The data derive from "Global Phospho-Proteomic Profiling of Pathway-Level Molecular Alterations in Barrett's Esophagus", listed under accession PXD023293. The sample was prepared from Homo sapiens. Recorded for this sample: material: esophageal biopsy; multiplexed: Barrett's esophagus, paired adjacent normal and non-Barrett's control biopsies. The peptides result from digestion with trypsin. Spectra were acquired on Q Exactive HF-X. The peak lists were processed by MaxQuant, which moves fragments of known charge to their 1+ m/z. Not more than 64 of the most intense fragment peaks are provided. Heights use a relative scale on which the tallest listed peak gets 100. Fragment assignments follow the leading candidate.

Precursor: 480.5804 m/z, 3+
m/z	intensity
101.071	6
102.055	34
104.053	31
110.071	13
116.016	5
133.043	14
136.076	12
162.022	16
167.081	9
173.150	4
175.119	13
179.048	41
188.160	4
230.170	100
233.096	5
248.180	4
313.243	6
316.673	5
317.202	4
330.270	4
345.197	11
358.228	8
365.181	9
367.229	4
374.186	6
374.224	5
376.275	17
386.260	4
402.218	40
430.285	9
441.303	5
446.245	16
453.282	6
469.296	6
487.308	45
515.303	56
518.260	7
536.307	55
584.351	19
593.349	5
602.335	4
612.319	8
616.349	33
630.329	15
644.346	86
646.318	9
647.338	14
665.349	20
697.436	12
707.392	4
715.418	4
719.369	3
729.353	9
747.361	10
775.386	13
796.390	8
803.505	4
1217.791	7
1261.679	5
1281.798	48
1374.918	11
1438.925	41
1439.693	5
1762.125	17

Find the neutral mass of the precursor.
1438.719 Da, obtained as 3 × (m/z − 1.00728).

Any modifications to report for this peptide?
Yes: a TMT 6/10/11-plex tag on the N-terminus, a TMT 6/10/11-plex tag on K7 and carbamidomethylation on C8.

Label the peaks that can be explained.
y1 at 179.048, y2 at 536.307, y3 at 665.349, y4 at 796.390, b1 at 345.197, b2 at 402.218, b3 at 515.303, b4 at 644.346, b5 at 775.386, b7 at 1261.679, y3-H2O at 647.338, a1 at 317.202, a2 at 374.224, a3 at 487.308, a4 at 616.349, imm E at 102.055, imm M at 104.053, imm C(cam) at 133.043, whole tag at 230.170

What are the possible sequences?
(+229.16)-DGLEMEK(+229.16)C(+57.02) (confidence 0.99)

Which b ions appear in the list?
b1, b2, b3, b4, b5 and b7.

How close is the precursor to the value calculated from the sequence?
-0.6 ppm, based on a calculated m/z of 480.5807.